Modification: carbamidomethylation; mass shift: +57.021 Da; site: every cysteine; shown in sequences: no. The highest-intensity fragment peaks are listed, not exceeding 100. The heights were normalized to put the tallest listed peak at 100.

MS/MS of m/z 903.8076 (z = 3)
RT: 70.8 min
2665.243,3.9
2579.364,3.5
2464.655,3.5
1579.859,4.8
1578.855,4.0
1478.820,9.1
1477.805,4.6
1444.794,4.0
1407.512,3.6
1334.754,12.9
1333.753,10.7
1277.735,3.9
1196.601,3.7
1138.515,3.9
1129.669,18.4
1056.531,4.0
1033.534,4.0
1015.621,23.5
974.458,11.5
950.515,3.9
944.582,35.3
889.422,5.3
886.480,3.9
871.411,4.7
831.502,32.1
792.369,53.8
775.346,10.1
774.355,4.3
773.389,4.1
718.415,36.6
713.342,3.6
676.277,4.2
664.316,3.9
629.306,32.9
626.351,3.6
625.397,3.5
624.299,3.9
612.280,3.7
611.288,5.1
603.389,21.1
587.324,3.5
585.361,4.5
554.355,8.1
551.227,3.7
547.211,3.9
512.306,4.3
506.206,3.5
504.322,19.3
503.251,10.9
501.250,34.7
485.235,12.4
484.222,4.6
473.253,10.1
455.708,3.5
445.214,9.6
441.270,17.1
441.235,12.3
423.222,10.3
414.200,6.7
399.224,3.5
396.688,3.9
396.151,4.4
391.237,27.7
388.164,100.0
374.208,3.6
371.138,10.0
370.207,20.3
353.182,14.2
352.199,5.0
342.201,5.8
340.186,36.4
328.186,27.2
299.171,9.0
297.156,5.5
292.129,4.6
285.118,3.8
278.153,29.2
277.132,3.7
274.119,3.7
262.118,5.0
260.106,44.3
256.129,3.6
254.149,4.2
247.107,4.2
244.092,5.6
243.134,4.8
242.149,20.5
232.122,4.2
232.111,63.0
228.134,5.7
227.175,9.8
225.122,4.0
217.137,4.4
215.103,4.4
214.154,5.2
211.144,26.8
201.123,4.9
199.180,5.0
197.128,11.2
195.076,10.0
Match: CVQIQYPIETGSGFNALIDVLLMK
ID confidence: 99%
Close rivals: none found
Modified residues: only the fixed ones
Mass error: +3.4 ppm
Bond coverage: 18 of 23
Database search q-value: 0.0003
Measured neutral mass: 2708.401 Da
Order not shown by the fragments: C1-V2, I8-E9, G11-S12, G13-F14, M23-K24
Fragment ions: {"int. LI-28": 199.180, "int. PI": 211.144, "int. QI-28": 214.154, "int. DV": 215.103, "int. IE-18": 225.122, "int. LI": 227.175, "int. VQ": 228.134, "a2": 232.111, "int. QI": 242.149, "int. IE": 243.134, "b2": 260.106, "int. FN": 262.118, "y2": 278.153, "int. QY": 292.129, "int. NAL": 299.171, "int. IDV": 328.186, "int. PIE": 340.186, "int. LID": 342.201, "int. QIQ": 370.207, "b3-17": 371.138, "y3-17": 374.208, "b3": 388.164, "y3": 391.237, "int. PIET": 441.235, "int. LIDV": 441.270, "a4": 473.253, "b4-17": 484.222, "b4": 501.250, "int. YPIE": 503.251, "y4": 504.322, "y5": 603.389, "b5-17": 612.280, "b5": 629.306, "y6": 718.415, "b6-18": 774.355, "b6-17": 775.346, "b6": 792.369, "y7": 831.502, "b7-18": 871.411, "b7": 889.422, "y8": 944.582, "y18-18^2": 950.515, "y9": 1015.621, "y10": 1129.669, "y12": 1333.753, "y12 M+1": 1334.754, "y14": 1477.805, "y15": 1578.855, "y15 M+1": 1579.859}

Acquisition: The digesting enzyme was trypsin. Spectra were acquired by HCD fragmentation; the instrument was Q Exactive.